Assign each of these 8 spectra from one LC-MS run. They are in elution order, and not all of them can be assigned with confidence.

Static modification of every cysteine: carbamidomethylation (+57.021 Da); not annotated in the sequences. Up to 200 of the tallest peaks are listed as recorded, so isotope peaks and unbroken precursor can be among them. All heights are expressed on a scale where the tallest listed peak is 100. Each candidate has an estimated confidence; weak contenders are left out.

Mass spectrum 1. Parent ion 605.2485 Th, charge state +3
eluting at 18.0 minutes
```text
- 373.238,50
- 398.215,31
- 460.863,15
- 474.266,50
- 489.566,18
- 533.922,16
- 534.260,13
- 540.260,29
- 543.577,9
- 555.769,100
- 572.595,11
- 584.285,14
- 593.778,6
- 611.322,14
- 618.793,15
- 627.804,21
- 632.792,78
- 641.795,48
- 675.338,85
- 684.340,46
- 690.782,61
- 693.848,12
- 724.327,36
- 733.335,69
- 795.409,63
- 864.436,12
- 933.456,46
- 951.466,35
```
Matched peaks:
  474.266 y4
  611.322 y5 +H
  795.409 y7 +PS
  398.215 y7^2+
  864.436 y8-H3PO4
  951.466 y9-H3PO4
  733.335 y13-H3PO4^2+
  572.595 p-H3PO4^3+
First choice: SYIS[+79.9663]PHSS[+79.9663]PSHTPTR
Confidence: probable, 85%
Close rivals: something else - unlikely, 15%
Mass error: +0.2 ppm
From protein: Autophagy-related protein 2 homolog B (ATG2B, Q96BY7)
Observed mass: 1812.724 Da

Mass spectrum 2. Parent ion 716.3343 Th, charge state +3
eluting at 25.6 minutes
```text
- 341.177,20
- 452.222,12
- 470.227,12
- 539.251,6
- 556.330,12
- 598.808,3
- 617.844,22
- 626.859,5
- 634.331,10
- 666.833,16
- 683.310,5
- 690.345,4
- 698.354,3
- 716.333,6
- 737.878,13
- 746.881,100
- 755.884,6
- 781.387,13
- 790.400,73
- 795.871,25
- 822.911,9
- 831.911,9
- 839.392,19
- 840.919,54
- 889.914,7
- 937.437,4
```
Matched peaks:
  556.330 y4
  683.310 y11^2+
  795.871 y13^2+ +PQ
  839.392 y14^2+ +S
  889.914 y15^2+ +T
  470.227 b5
  598.808 y10-H3PO4^2+
  634.331 y11-H3PO4^2+
  698.354 y12-H3PO4^2+
  746.881 y13-H3PO4^2+
  790.400 y14-H3PO4^2+
  840.919 y15-H3PO4^2+
  937.437 y16-H2O^2+
  452.222 b5-H2O
  539.251 b6-H2O
  716.333 p^3+
First choice: [-17.0265]-QGSITSPQANEQSVT[+79.9663]PQRR
Confidence: likely, 70%
Close rivals: [-17.0265]-QGSITSPQANEQS[+79.9663]VTPQRR - unlikely, 20%
From protein: Serine/arginine repetitive matrix protein 2 (SRRM2, Q9UQ35)
Observed mass: 2145.981 Da

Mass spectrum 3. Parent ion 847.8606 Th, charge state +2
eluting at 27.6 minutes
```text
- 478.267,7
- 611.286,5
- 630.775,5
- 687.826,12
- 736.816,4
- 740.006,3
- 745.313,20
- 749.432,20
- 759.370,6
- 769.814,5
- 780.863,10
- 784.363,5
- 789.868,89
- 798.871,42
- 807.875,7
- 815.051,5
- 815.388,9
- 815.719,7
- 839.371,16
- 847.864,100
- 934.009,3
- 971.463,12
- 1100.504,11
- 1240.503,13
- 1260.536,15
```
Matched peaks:
  971.463 y8
  1100.504 y9 +E
  1260.536 y10 +C
  630.775 y10^2+
  736.816 y12-H2O^2+
  1240.503 b11-H3PO4
  798.871 p-H3PO4^2+
  847.864 p^2+
First choice: GFTECEMTKSS[+79.9663]PLK
Confidence: likely, 70%
Close rivals: GFTECEMTKS[+79.9663]SPLK - unlikely, 20%; something else - unlikely, 10%
From protein: Anillin (ANLN, Q9NQW6)
Observed mass: 1693.707 Da

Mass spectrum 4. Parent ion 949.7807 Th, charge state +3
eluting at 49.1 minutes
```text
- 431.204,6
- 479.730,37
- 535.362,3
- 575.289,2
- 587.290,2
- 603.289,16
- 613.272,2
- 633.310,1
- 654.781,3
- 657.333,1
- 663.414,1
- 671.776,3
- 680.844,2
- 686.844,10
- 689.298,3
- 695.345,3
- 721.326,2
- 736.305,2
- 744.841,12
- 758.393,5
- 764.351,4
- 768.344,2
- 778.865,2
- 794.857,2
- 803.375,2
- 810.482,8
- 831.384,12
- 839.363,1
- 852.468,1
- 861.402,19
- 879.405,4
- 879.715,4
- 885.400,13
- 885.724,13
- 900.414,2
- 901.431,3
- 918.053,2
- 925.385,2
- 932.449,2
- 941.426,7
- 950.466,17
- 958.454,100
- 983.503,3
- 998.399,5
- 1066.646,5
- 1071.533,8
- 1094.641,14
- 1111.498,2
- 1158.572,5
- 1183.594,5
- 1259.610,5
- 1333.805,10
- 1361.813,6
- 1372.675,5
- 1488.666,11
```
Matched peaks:
  633.310 y5
  764.351 y6 +M
  861.402 y7 +P
  431.204 y7^2+
  958.454 y8 +P
  479.730 y8^2+
  1071.533 y9 +L
  1158.572 y10 +S
  1259.610 y11 +T
  695.345 b6
  794.857 b14^2+
  941.426 y8-NH3
First choice: LSYPPHSVS[+79.9663]PTDINTSLPPMSSFHR
Confidence: possible, 55%
Close rivals: LSYPPHS[+79.9663]VSPTDINTSLPPMSSFHR - unlikely, 20%; LSYPPHSVSPT[+79.9663]DINTSLPPMSSFHR - unlikely, 10%; something else - unlikely, 15%
From protein: Transcription factor 12 (TCF12, Q99081)
Observed mass: 2846.320 Da

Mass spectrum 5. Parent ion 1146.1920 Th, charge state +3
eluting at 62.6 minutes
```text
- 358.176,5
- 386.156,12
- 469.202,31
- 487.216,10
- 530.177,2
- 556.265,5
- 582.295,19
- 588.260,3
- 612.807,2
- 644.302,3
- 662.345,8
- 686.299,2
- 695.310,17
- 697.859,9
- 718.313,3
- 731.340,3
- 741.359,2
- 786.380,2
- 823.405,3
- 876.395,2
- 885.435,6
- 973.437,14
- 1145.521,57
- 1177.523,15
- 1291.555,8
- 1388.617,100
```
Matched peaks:
  644.302 y6
  731.340 y7 +S
  973.437 y10 +GGQ
  487.216 y10^2+
  1177.523 y12 +GF
  1291.555 y13 +N
  1388.617 y14 +P
  686.299 y14-NH3^2+
  582.295 b5-H3PO4
  718.313 int PKS[+79.9663]PLD
First choice: WTPKS[+79.9663]PLDPDSGLLSCTLPNGFGGQSGPEGER
Confidence: unlikely, 20%
Close rivals: WTPKSPLDPDSGLLS[+79.9663]CTLPNGFGGQSGPEGER - unlikely, 15%; WT[+79.9663]PKSPLDPDSGLLSCTLPNGFGGQSGPEGER - unlikely, 15%; WTPKSPLDPDSGLLSCT[+79.9663]LPNGFGGQSGPEGER - unlikely, 5%; something else - possible, 45%
Observed mass: 3435.554 Da

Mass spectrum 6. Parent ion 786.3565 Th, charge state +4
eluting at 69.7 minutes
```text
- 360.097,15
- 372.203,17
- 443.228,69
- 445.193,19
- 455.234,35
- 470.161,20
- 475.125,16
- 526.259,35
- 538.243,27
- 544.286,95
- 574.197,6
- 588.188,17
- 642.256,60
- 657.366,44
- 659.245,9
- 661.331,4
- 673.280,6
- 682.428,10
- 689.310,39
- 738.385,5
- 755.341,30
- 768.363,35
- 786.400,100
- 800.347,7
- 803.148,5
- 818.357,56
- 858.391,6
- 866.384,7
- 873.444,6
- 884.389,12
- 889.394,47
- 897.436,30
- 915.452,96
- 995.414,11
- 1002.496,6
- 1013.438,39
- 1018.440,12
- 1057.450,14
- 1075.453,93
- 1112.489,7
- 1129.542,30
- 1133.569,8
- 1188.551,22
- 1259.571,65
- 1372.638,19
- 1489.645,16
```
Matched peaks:
  642.256 y5
  755.341 y6 +L
  884.389 y7 +E
  1013.438 y8 +E
  1112.489 y9 +V
  873.444 b8
  1002.496 b9 +E
  1259.571 b12 +AEG
  1372.638 b13 +L
  372.203 y3-H3PO4
  443.228 y4-H3PO4
  544.286 y5-H3PO4
  657.366 y6-H3PO4
  866.384 y7-H2O
  915.452 y8-H3PO4
  995.414 y8-H2O
  1129.542 y10-H3PO4
  475.125 int DDED
  689.310 int PELDAY
First choice: AIPELDAYEAEGLALDDEDVEELTAS[+79.9663]QR
Confidence: probable, 90%
Mass error: +1.7 ppm
From protein: DNA replication licensing factor MCM2 (MCM2, P49736)
Observed mass: 3141.397 Da

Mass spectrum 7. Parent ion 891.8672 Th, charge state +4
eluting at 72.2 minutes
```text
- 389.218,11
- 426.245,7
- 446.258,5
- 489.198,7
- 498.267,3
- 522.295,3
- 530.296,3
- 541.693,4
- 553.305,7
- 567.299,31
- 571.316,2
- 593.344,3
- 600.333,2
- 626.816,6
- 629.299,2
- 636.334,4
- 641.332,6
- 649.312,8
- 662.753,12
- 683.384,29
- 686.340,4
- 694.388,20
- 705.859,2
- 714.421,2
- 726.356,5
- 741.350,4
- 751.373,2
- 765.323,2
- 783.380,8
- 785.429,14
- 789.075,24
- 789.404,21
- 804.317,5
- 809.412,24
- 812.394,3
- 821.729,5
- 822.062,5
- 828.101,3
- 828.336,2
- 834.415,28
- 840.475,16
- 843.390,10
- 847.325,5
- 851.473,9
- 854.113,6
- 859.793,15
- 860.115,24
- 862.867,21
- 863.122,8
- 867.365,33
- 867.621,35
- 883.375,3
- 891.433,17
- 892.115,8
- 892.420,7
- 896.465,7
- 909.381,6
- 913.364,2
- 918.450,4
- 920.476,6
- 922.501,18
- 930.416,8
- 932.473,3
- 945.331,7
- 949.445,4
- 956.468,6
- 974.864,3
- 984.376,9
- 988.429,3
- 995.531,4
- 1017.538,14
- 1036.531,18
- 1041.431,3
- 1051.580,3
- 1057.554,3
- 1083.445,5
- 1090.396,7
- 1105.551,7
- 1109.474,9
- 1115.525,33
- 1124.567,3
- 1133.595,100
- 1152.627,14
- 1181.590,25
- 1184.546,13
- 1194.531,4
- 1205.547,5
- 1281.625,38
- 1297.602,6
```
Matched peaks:
  522.295 y4
  593.344 y5 +A
  694.388 y6 +T
  809.412 y7 +D
  922.501 y8 +I
  1036.531 y9 +N
  1133.595 y10 +P
  567.299 y10^2+
  686.340 y12^2+ +TH
  930.416 y16^2+
  945.331 b7
  541.693 b8^2+ +H
  662.753 b10^2+ +IE
  626.816 y11-H2O^2+
  804.317 b13-H3PO4^2+
  867.365 p-H3PO4^4+
  867.621 p-H3PO4^4+ M+1
First choice: VDYS[+79.9663]VWDHIEVS[+79.9663]DDEDETHPNIDTASLFR
Confidence: possible, 45%
Close rivals: VDY[+79.9663]SVWDHIEVS[+79.9663]DDEDETHPNIDTASLFR - unlikely, 35%; something else - unlikely, 20%
From protein: Hsp90 co-chaperone Cdc37 (CDC37, Q16543)
Observed mass: 3563.440 Da

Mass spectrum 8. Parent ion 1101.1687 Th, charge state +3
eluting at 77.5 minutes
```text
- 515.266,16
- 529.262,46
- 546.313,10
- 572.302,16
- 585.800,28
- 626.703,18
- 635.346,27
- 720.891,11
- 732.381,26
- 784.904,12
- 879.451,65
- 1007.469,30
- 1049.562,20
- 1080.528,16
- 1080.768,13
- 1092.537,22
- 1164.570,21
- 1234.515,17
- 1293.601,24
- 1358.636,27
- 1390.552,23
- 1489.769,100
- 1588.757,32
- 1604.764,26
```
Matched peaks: none
First choice: none found
Observed mass: 3300.484 Da

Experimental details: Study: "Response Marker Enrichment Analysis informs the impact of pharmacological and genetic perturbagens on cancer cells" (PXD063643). Sample organism: Homo sapiens. Recorded for this sample: strain: P31/FUJ; material: acute myeloid leukaemia cell line cells; health: acute myeloid leukaemia; treatment: cytarabine; dose: 2 µM; time: 24 h; extract: phosphopeptide enrichment (TiO2). The peptides result from digestion with trypsin. Source instrument: Q Exactive.